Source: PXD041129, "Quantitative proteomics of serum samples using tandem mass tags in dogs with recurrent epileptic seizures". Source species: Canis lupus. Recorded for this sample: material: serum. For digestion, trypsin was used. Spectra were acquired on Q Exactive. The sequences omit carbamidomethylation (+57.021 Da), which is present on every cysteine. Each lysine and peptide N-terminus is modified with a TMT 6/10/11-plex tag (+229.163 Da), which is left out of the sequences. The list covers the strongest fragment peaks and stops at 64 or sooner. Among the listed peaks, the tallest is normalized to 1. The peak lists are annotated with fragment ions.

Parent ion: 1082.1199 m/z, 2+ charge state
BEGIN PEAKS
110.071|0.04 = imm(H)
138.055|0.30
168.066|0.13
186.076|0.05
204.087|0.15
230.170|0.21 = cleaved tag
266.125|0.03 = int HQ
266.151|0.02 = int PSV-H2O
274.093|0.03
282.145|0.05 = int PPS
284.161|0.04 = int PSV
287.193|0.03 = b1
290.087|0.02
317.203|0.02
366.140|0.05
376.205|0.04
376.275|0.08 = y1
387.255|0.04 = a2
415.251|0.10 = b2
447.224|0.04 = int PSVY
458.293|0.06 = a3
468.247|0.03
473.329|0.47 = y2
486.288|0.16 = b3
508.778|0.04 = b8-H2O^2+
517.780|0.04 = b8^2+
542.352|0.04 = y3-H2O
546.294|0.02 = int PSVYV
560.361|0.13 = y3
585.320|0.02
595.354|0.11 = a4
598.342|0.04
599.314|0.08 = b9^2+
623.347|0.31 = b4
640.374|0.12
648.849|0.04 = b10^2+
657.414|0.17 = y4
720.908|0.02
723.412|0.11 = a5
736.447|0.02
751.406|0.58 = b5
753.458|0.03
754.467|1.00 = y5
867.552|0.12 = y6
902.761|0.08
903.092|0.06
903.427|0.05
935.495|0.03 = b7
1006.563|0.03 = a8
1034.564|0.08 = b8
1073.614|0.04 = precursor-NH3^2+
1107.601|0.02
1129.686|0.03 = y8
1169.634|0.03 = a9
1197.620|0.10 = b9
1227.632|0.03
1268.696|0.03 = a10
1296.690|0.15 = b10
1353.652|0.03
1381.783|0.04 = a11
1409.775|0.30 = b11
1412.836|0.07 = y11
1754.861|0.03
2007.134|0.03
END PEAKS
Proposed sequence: GQAHQPSVYVLPPSPK (0.99)
Bond coverage: 14 of 15
Order not fixed by the main ion series: P6-S7